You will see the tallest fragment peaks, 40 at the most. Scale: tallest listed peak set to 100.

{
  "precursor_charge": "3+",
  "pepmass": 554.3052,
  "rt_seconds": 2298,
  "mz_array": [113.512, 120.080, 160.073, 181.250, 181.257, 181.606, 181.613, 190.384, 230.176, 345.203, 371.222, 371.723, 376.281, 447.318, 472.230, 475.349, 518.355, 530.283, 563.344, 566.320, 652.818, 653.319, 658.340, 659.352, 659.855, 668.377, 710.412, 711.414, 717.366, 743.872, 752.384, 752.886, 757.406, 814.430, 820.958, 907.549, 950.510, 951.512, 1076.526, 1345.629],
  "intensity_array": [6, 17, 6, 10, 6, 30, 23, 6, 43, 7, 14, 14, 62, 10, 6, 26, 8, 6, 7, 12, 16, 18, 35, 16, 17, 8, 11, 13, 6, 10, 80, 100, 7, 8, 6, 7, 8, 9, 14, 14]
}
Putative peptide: (tmt)-SVFFM(ox)SQAAAK(tmt) (90%)
PTMs: a TMT 6/10/11-plex tag on the N-terminus, oxidation on M5 and a TMT 6/10/11-plex tag on K11 | Molecular formula: C70[13C]8H123N15[15N]2O20S | Calculated monoisotopic mass: 1659.9060 Da | Mass error: -7.4 ppm | Cleavages seen: 5 of 10 | From protein: 2-dehydro-3-deoxy-D-gluconate 5-dehydrogenase (kduD, P37769) | Location: 119-129 | Taxon: Escherichia coli | Precursor neutral mass: 1659.894 Da | Residues the ladder does not order: S1-F3, M5-A8
Assignments: 120.08 Imm-F, 376.28 y1, 447.32 y2, 518.36 y3, 563.34 b3, 710.41 b4, 951.51 y7

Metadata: The sample derives from Escherichia coli. Conditions of this sample: strain: DH5-alpha; material: cell lysate digest; medium: LB broth. Proteins were cut into peptides with trypsin. Fragment spectra were generated by HCD and measured on Orbitrap Fusion.